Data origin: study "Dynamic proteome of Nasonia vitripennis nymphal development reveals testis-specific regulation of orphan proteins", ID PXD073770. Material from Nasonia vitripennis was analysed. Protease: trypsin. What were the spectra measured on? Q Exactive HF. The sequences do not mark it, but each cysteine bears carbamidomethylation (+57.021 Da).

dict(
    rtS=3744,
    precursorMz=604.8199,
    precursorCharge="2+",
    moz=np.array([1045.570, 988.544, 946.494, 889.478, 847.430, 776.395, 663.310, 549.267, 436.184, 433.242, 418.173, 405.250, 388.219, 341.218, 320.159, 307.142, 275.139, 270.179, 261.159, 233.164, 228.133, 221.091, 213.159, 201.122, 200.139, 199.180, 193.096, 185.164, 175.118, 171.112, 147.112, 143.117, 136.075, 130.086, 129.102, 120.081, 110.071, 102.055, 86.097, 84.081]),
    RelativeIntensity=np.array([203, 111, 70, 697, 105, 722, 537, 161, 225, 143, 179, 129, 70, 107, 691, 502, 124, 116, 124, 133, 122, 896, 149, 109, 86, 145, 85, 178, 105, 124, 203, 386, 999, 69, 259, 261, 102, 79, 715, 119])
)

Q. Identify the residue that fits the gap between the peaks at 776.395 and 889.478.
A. Gap 113.083: leucine or isoleucine (L/I), residue mass 113.084.

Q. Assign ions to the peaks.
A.
- 147.112: y1
- 307.142: y2
- 436.184: y3
- 549.267: y4
- 663.310: y5
- 776.395: y6
- 889.478: y7
- 988.544: y8
- 1045.570: y9
- 221.091: b2
- 320.159: b3
- 433.242: b4
- 129.102: y1-H2O
- 130.086: y1-NH3
- 418.173: y3-H2O
- 193.096: a2
- 405.250: a4
- 185.164: VL-CO internal
- 200.139: IN-CO internal
- 213.159: VL internal
- 228.133: IN internal
- 270.179: GVL internal
- 341.218: LIN internal
- 84.081: Imm-K-NH3
- 86.097: Imm-L/I
- 102.055: Imm-E
- 136.075: Imm-Y

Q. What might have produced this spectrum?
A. YGVLINIECK
Confidence in the match: very strong, 99%